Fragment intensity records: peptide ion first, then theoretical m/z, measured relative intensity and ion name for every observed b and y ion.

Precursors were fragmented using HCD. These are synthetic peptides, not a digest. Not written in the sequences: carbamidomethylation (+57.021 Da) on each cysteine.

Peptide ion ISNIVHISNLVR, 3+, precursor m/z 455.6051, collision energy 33
175.119;73 (y_1)
201.123;25 (b_2)
274.187;9 (y_2)
315.166;72 (b_3)
419.748;64 (y_7++)
469.283;20 (y_8++)
501.314;11 (y_4)
588.346;49 (y_5)
626.362;20 (y_11++)
664.378;9 (b_6)
701.430;72 (y_6)
838.489;100 (y_7)
937.558;48 (y_8)

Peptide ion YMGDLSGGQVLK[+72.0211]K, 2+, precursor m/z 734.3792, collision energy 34
147.113;39 (y_1)
295.111;35 (b_2)
347.229;63 (y_2)
352.133;14 (b_3)
460.313;40 (y_3)
467.159;35 (b_4)
559.381;16 (y_4)
580.244;7 (b_5)
744.461;17 (y_6)
801.483;57 (y_7)
888.515;89 (y_8)
1001.599;38 (y_9)
1116.626;14 (y_10)
1173.647;100 (y_11)
1304.688;12 (y_12)

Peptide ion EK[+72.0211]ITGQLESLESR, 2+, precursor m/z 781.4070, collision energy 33
175.119;8 (y_1)
262.151;16 (y_2)
330.166;45 (b_2)
391.194;10 (y_3)
443.250;12 (b_3)
504.278;4 (y_4)
591.310;21 (y_5)
720.352;25 (y_6)
729.378;1 (b_6)
833.436;25 (y_7)
961.495;12 (y_8)
1018.516;52 (y_9)
1119.564;100 (y_10)
1232.648;58 (y_11)

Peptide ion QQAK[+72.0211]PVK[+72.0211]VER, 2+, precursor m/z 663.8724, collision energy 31
175.119;47 (y_1)
257.124;8 (b_2)
304.162;1 (y_2)
328.162;19 (b_3)
400.237;6 (y_6++)
403.230;11 (y_3)
500.295;1 (y_7++)
528.278;4 (b_4)
535.814;1 (y_8++)
603.346;7 (y_4)
702.414;5 (y_5)
799.467;100 (y_6)
924.515;1 (b_7)
999.583;16 (y_7)
1070.620;27 (y_8)

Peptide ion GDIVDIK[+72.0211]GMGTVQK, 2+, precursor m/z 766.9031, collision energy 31
147.113;15 (y_1)
173.056;6 (b_2)
275.171;22 (y_2)
286.140;100 (b_3)
374.240;12 (y_3)
385.208;19 (b_4)
407.221;1 (b_7++)
460.747;3 (y_8++)
475.287;12 (y_4)
500.235;25 (b_5)
517.289;7 (y_9++)
532.309;31 (y_5)
574.803;1 (y_10++)
613.319;10 (b_6)
624.337;3 (y_11++)
663.349;17 (y_6)
680.879;1 (y_12++)
720.371;90 (y_7)
813.435;3 (b_7)
870.457;2 (b_8)
920.487;64 (y_8)
1033.571;22 (y_9)
1058.519;1 (b_10)
1148.598;66 (y_10)
1247.666;14 (y_11)
1258.635;1 (b_12)
1386.693;1 (b_13)

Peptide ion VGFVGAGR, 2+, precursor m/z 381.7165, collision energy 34
157.097;15 (b_2)
175.119;55 (y_1)
230.137;1 (y_5++)
232.140;5 (y_2)
303.178;18 (y_3)
304.166;13 (b_3)
360.199;100 (y_4)
403.234;1 (b_4)
459.267;58 (y_5)
606.336;22 (y_6)
663.357;79 (y_7)

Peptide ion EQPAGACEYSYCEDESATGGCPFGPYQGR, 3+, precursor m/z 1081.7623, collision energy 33
175.119;72 (y_1)
232.140;28 (y_2)
258.108;11 (b_2)
461.233;9 (y_8++)
620.315;31 (y_5)
677.337;61 (y_6)
824.405;12 (y_7)
921.458;100 (y_8)
1006.393;15 (b_9)
1138.510;32 (y_10)
1195.531;50 (y_11)
1296.579;28 (y_12)
1367.616;14 (y_13)

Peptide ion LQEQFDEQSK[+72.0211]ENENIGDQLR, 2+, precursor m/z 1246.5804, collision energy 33
175.119;44 (y_1)
242.150;42 (b_2)
416.262;50 (y_3)
588.310;100 (y_5)
701.394;29 (y_6)
815.437;50 (y_7)
1058.522;57 (y_9)
1187.565;70 (y_10)
1387.681;41 (y_11)
1474.713;73 (y_12)
1602.772;33 (y_13)

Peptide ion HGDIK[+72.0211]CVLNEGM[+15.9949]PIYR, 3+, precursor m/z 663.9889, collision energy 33
175.119;100 (y_1)
195.088;6 (b_2)
212.103;17 (b_4++)
274.663;5 (y_4++)
310.115;6 (b_3)
312.161;12 (b_5++)
338.182;11 (y_2)
423.199;11 (b_4)
451.266;5 (y_3)
498.253;4 (b_8++)
548.319;30 (y_4)
623.315;29 (b_5)
752.376;19 (y_6)
783.345;5 (b_6)
881.419;5 (y_7)
995.461;24 (y_8)
1108.546;8 (y_9)

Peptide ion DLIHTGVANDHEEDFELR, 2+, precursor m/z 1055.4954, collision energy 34
175.119;46 (y_1)
229.118;17 (b_2)
288.203;63 (y_2)
479.261;37 (b_4)
564.314;75 (y_4)
580.309;28 (b_5)
679.341;32 (y_5)
765.845;13 (y_13++)
808.384;17 (y_6)
816.368;29 (y_14++)
884.898;58 (y_15++)
1036.506;15 (b_10)
1074.485;100 (y_8)
1189.512;18 (y_9)
1303.555;46 (y_10)
1374.592;66 (y_11)
1530.682;84 (y_13)
1631.730;54 (y_14)
1768.789;18 (y_15)

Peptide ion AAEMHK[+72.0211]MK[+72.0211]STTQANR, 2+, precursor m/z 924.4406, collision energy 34
143.081;15 (b_2)
175.119;13 (y_1)
272.124;28 (b_3)
360.199;6 (y_3)
540.224;27 (b_5)
589.305;10 (y_5)
654.832;7 (y_10++)
690.353;13 (y_6)
723.362;34 (y_11++)
740.340;26 (b_6)
777.385;42 (y_7)
780.363;6 (b_13++)
788.882;10 (y_12++)
871.380;10 (b_7)
977.501;42 (y_8)
1071.496;14 (b_8)
1108.542;100 (y_9)
1308.658;91 (y_10)
1445.717;27 (y_11)
1576.757;9 (y_12)

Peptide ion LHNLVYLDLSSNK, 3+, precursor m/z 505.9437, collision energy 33
147.113;31 (y_1)
251.150;49 (b_2)
261.156;24 (y_2)
348.188;28 (y_3)
365.193;62 (b_3)
388.711;30 (y_7++)
435.220;65 (y_4)
478.277;65 (b_4)
548.304;43 (y_5)
577.346;85 (b_5)
663.331;100 (y_6)
740.409;45 (b_6)
776.415;30 (y_7)
939.478;12 (y_8)
968.520;16 (b_8)

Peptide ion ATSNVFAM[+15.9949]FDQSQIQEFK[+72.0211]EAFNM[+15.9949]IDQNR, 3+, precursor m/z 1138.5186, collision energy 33
173.092;14 (b_2)
175.119;53 (y_1)
289.162;30 (y_2)
374.167;11 (b_4)
417.220;100 (y_3)
473.235;38 (b_5)
532.247;71 (y_4)
620.304;12 (b_6)
645.331;32 (y_5)
691.341;14 (b_7)
792.367;17 (y_6)
838.376;16 (b_8)
906.410;40 (y_7)
1053.478;41 (y_8)
1100.472;8 (b_10)
1124.515;36 (y_9)
1253.558;31 (y_10)
1254.573;20 (b_21++)
1453.674;13 (y_11)
1600.742;8 (y_12)